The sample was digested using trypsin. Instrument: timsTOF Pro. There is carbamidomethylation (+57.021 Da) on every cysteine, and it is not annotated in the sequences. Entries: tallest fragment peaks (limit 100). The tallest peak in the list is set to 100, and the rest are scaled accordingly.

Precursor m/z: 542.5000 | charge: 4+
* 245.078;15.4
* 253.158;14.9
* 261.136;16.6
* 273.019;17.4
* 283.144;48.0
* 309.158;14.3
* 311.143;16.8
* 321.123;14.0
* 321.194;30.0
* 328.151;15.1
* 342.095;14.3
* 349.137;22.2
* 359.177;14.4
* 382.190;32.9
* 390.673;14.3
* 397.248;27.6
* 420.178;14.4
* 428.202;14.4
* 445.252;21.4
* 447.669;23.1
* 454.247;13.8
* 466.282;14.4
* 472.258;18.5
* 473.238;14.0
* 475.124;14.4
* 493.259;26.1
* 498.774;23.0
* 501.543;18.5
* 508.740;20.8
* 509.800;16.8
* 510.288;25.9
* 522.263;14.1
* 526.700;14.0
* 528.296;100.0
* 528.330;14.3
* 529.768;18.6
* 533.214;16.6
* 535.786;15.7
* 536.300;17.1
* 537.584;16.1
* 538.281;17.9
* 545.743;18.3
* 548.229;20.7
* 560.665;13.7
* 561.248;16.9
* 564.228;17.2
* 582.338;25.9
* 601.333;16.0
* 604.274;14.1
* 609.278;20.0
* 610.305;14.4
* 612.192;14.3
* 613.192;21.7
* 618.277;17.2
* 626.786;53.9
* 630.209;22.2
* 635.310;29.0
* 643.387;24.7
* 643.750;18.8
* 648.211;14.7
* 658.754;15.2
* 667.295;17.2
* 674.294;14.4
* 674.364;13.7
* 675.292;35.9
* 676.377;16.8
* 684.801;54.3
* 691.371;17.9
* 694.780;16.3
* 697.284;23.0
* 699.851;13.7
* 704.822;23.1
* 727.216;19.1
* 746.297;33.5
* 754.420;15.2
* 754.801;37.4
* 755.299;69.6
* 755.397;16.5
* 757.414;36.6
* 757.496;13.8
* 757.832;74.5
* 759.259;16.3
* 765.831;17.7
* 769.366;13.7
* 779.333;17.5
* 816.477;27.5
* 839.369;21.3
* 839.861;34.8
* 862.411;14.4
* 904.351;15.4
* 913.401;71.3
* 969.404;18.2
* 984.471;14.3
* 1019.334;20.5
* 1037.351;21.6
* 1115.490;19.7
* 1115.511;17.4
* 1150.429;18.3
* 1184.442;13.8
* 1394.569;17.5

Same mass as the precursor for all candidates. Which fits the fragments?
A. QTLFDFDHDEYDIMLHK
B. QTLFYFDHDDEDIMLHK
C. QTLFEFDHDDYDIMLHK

It is B, QTLFYFDHDDEDIMLHK.

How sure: 0.99
Fragment assignments:
528.30: y4
757.83: y12^2
755.30: b12-17^2
626.79: y10^2
754.80: b12-18^2
675.29: y11-18^2
382.19: int MLH
321.19: y5^2
635.31: b5-18
510.29: y4-18
697.28: b11-18^2
839.37: y13^2
472.26: b4-18
1394.57: b11-17
1115.51: y9
618.28: y10-17^2
674.29: b16^3
473.24: b4-17